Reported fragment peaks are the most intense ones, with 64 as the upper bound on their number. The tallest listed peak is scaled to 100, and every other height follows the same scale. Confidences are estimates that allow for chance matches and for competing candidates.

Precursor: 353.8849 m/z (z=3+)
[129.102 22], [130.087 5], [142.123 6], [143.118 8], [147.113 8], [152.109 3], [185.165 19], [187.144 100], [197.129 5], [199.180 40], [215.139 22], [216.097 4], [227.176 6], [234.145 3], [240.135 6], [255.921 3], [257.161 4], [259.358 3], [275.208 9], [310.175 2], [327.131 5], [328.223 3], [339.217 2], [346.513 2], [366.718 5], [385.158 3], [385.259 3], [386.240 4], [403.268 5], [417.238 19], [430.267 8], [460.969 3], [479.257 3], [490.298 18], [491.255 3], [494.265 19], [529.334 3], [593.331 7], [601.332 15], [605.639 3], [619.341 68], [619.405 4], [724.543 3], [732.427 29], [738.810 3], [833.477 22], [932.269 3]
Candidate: IITIESQKK
ID confidence: 99%
PTMs: none | Molecular formula: C47H86N12O15 | Monoisotopic mass: 1058.6336 Da | Matched intensity: 77% | Protein: [histone H3]-lysine(4) N-trimethyltransferase (LOC113503142, A0A7E5WK94) | Taxon: Trichoplusia ni | Measured neutral mass: 1058.633 Da | Residues whose order the peaks leave open: none
Peak assignments: [(147.113, "y1"), (275.208, "y2"), (403.268, "y3"), (490.298, "y4"), (619.341, "y5"), (310.175, "y5(2+)"), (732.427, "y6"), (366.718, "y6(2+)"), (833.477, "y7"), (417.238, "y7(2+)"), (227.176, "b2"), (328.223, "b3"), (129.102, "y1-18"), (130.087, "y1-17"), (385.259, "y3-18"), (386.240, "y3-17"), (601.332, "y5-18"), (199.180, "a2"), (187.144, "int(IT-28)"), (197.129, "int(IT-18)"), (215.139, "int(IT)"), (216.097, "int(SQ)"), (257.161, "int(QK)")]

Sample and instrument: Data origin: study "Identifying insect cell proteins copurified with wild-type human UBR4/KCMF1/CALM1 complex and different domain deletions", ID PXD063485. The biological source of the sample is Trichoplusia ni. Sample details: strain: High Five cells; material: purified recombinant human UBR4/KCMF1/CALM1 complex with copurified insect proteins; extract: HisTrap affinity and size-exclusion purification. The digest was prepared with trypsin. Acquired on Orbitrap Exploris 480 with HCD.